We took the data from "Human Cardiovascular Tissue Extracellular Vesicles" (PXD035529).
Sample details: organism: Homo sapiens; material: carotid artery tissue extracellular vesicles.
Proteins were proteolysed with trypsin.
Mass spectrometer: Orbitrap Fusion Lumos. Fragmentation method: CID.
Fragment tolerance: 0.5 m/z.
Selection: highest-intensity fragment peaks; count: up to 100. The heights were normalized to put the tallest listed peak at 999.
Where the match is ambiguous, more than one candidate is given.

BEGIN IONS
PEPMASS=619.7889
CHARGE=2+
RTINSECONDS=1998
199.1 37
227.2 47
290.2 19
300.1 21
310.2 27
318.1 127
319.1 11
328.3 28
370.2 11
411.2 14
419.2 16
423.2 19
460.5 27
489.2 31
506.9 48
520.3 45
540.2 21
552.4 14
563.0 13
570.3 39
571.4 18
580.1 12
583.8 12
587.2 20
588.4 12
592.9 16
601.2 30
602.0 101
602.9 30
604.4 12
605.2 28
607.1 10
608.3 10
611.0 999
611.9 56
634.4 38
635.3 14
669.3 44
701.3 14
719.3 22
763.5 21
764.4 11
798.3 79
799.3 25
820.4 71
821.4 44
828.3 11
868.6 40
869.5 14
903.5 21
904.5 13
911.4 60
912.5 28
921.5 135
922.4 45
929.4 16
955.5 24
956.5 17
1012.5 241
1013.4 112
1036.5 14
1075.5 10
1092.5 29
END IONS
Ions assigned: 310.2 [y2] | 520.3 [y4] | 634.4 [y5] | 763.5 [y6] | 820.4 [y7] | 921.5 [y8] | 318.1 [b2] | 605.2 [b5] | 719.3 [b6] | 1092.5 [b9] | 903.5 [y8-H2O] | 300.1 [b2-H2O] | 798.3 [b7-H2O] | 911.4 [b8-H2O] | 611.0 [precursor-H2O²⁺] | 635.3 [y5+i] | 764.4 [y6+i] | 821.4 [y7+i] | 922.4 [y8+i]
Peptide: W[+15.9949]DTGENPIYK
Confidence in the match: highly likely
Modified residues: oxidation on W1
Intensity explained: 57%
Protein match: Integrin beta-1 (ITGB1, P05556)
Precursor neutral mass: 1237.563 Da
Residues the ladder does not order: W1-D2, P7-I8